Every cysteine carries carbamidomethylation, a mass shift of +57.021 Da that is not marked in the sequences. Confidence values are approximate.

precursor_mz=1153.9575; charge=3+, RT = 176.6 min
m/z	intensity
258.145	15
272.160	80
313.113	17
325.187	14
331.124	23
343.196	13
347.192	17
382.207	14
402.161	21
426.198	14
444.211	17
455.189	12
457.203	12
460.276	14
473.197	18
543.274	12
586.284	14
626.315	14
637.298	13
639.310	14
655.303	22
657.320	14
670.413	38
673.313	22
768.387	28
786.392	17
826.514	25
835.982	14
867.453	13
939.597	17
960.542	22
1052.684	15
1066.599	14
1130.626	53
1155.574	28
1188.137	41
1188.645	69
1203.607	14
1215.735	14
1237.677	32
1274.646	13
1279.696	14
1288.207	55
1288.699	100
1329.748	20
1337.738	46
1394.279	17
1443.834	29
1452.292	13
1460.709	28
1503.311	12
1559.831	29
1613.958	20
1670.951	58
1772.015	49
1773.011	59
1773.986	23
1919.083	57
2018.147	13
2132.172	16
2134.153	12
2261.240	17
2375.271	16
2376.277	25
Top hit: SIAAGGTDIVTVDGANVFTGGLNNYLLRPIIAEK
Estimated confidence: 99%
Lower-ranked matches: nothing close
Modifications: none | Formula: C154H251N41O49 | Error: +2.8 ppm | Cleavages seen: 22 of 33 | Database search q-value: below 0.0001 | Protein: Serotransferrin (tfa, B8JL43) | Location: 62-95 | Organism: Danio rerio
Annotated peaks: 258.145 (y2-H2O); 272.160 (b3); 325.187 (b4-H2O); 331.124 (int GGTD); 343.196 (b4); 347.192 (y3); 382.207 (b5-H2O); 460.276 (y4); 655.303 (b8-H2O); 670.413 (y6); 673.313 (b8); 768.387 (b9-H2O); 786.392 (b9); 826.514 (y7); 835.982 (y15 2+); 867.453 (b10-H2O); 939.597 (y8); 1052.684 (y9); 1066.599 (y19 2+); 1130.626 (y21 2+); 1188.137 (y22 2+); 1188.645 (y22 2+ isotope); 1215.735 (y10); 1237.677 (y23 2+); 1279.696 (y24-NH3 2+); 1288.207 (y24 2+); 1288.699 (y24 2+ isotope); 1337.738 (y25 2+); 1394.279 (y26 2+); 1443.834 (y12); 1613.958 (y14); 1670.951 (y15); 1772.015 (y16); 1773.011 (y16 isotope); 1919.083 (y17); 2018.147 (y18); 2132.172 (y19); 2375.271 (y22); 2376.277 (y22 isotope)

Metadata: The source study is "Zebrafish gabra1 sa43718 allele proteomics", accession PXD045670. Sampled organism(s): Danio rerio. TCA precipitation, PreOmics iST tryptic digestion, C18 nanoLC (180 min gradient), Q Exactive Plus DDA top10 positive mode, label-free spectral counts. Conditions of this sample: material: whole brain homogenate. Protein cleavage by trypsin.